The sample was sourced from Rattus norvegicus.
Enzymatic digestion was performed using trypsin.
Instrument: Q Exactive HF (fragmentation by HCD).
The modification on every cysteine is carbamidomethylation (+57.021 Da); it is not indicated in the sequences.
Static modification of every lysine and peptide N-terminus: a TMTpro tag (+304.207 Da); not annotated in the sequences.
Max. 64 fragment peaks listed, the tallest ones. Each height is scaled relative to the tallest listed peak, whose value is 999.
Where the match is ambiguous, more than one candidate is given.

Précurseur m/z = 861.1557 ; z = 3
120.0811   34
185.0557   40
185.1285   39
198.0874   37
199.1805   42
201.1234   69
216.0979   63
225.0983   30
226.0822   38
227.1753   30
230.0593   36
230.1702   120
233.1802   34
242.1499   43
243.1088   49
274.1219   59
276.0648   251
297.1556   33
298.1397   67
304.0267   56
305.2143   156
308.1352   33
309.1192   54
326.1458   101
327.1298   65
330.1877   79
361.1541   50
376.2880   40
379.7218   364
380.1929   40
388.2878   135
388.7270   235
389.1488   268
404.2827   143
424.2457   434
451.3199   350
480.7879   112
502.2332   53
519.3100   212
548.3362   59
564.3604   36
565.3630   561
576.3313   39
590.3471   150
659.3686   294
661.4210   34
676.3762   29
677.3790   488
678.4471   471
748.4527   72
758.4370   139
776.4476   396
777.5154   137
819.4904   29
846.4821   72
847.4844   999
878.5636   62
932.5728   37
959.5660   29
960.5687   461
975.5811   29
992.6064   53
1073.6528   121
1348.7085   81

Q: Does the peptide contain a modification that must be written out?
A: None to report.

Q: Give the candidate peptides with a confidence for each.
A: VDASVALLCDIQNTVINK 0.99

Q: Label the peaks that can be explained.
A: {"int AL": 185.1285, "int NT-18": 198.0874, "int LL-28": 199.1805, "int TV": 201.1234, "int NT": 216.0979, "int LL": 227.1753, "int IQ": 242.1499, "int QN": 243.1088, "int LC": 274.1219, "int CD": 276.0648, "tag ion": 305.2143, "a1": 376.2880, "int LCD": 389.1488, "b1": 404.2827, "y1": 451.3199, "int LLCD": 502.2332, "b2": 519.3100, "y2-17": 548.3362, "y2": 565.3630, "b3": 590.3471, "b4-18": 659.3686, "y3-17": 661.4210, "b4": 677.3790, "y3": 678.4471, "a5": 748.4527, "b5-18": 758.4370, "b5": 776.4476, "y4": 777.5154, "a6": 819.4904, "b6": 847.4844, "y5": 878.5636, "a7": 932.5728, "b7": 960.5687, "y6-17": 975.5811, "y6": 992.6064, "b8": 1073.6528, "b10": 1348.7085}

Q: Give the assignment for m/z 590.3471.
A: m/z 590.3471 is due to b3, that is, the first 3 residues (VDA), charge 1+.

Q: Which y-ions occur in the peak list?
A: y1, y2, y3, y4, y5 and y6.